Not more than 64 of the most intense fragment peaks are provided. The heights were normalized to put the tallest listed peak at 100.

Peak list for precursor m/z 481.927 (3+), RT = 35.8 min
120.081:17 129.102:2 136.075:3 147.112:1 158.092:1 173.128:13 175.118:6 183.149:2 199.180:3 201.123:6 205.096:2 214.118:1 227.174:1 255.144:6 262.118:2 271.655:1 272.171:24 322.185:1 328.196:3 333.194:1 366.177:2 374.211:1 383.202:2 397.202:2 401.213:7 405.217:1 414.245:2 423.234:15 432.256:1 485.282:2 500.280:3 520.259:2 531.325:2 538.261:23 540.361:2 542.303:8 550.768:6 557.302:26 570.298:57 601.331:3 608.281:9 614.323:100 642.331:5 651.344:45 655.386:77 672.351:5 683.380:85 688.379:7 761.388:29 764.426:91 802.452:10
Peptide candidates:
#1 DRGIAGLFGGVEPR (99%)
Modifications: none; Molecular formula: C63H102N20O19; Theoretical neutral mass: 1442.7630 Da; Explained intensity: 62%; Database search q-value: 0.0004
Interpreted peaks: imm F = 120.081, y1-NH3 = 158.092, y1 = 175.118, internal FG = 205.096, internal GGV = 214.118, y2-NH3 = 255.144, internal FGG = 262.118, y2 = 272.171, y3-H2O = 383.202, y3 = 401.213, y4 = 500.280, a6 = 542.303, y5 = 557.302, b6 = 570.298, y6 = 614.323, a7 = 655.386, b7 = 683.380, y7 = 761.388

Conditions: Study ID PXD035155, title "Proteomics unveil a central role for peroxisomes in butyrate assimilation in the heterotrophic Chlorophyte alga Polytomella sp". Sample species: Polytomella sp. SAG 198.80. Sample conditions: strain: SAG 198.80; material: cells; medium: HBP medium with butyrate (1 gC/L); time: exponential growth phase. For digestion, trypsin was used. The peptides were measured on Q Exactive HF.